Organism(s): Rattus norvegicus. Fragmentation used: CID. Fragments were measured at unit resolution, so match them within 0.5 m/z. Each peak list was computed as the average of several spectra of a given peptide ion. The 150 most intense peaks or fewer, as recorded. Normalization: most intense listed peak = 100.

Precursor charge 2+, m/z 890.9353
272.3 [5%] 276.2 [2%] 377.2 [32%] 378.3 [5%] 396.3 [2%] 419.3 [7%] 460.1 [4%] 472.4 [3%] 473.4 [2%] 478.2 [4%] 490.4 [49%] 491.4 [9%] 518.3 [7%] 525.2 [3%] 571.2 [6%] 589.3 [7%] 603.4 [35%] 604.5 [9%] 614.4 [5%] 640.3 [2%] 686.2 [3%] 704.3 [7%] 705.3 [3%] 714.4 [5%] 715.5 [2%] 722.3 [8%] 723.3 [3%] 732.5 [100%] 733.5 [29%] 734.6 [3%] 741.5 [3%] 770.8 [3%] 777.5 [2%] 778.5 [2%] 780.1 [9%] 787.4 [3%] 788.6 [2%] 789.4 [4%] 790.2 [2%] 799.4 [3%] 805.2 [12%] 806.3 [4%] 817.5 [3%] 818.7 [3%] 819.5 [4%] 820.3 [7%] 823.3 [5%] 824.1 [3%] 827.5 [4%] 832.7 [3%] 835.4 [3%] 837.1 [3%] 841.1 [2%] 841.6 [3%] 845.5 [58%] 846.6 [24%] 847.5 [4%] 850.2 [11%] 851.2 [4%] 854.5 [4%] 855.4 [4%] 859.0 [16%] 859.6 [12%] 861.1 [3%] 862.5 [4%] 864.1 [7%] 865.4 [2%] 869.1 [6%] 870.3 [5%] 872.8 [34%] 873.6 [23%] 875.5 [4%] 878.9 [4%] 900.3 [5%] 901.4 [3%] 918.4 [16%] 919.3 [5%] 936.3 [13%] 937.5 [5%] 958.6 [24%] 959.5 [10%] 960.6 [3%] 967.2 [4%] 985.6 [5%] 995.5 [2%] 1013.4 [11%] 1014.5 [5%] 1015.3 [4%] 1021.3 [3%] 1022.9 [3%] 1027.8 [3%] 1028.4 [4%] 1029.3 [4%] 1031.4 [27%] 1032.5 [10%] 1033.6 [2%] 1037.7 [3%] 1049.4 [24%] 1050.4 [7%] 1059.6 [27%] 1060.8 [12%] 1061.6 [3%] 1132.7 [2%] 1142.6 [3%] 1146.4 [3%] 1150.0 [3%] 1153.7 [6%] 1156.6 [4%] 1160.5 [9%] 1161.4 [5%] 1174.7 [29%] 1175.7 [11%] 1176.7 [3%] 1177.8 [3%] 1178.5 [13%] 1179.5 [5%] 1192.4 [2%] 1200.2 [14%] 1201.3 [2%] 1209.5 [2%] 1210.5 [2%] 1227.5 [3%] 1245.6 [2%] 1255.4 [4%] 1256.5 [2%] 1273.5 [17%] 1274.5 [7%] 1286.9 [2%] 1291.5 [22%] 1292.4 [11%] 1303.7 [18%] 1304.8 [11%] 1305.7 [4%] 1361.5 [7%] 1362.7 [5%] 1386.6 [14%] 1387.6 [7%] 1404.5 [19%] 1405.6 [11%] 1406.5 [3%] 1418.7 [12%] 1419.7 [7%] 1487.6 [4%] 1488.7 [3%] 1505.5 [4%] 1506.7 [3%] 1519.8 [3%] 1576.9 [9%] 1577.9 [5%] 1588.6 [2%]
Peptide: GM[+15.9949]GTDEDTLIEILTTR
Conf.: very strong, 99%
Mods: oxidation on M2
Formula: C73H125N19O30S
Monoisotopic mass: 1779.8560 Da
Cleavages seen: 13 of 15
Source protein: Annexin A3 (Anxa3, P14669)
Location: 106-121
Fragment ions: 732.5 (y6), 845.5 (y7), 490.4 (y4), 603.4 (y5), 377.2 (y3), 733.5 (y6 13C), 1174.7 (y10), 1031.4 (b10-H2O), 1059.6 (y9), 958.6 (y8), 846.6 (y7 13C), 1049.4 (b10), 1291.5 (b12), 1404.5 (b13), 1303.7 (y11), 1273.5 (b12-H2O), 918.4 (b9-H2O), 1386.6 (b13-H2O), 936.3 (b9), 1178.5 (b11), 1418.7 (y12), 805.2 (b8-H2O), 1304.8 (y11 13C), 1405.6 (b13 13C), 1292.4 (b12 13C), 1175.7 (y10 13C), 959.5 (y8 13C), 1032.5 (b10-H2O 13C), 491.4 (y4 13C), 1160.5 (b11-H2O), 604.5 (y5 13C), 1576.9 (y14), 780.1 (y14-H2O++), 722.3 (b7), 1274.5 (b12-H2O 13C), 704.3 (b7-H2O), 1387.6 (b13-H2O 13C), 1050.4 (b10 13C), 1419.7 (y12 13C), 823.3 (b8), 1577.9 (y14 13C), 919.3 (b9-H2O 13C), 714.4 (y6-H2O), 1179.5 (b11 13C), 378.3 (y3 13C), 1161.4 (b11-H2O 13C), 827.5 (y7-H2O), 806.3 (b8-H2O 13C), 460.1 (b5-H2O), 1156.6 (y10-H2O), 478.2 (b5), 1487.6 (b14-H2O), 1488.7 (b14-H2O 13C), 1519.8 (y13), 705.3 (b7-H2O 13C), 723.3 (b7 13C), 715.5 (y6-H2O 13C), 276.2 (y2)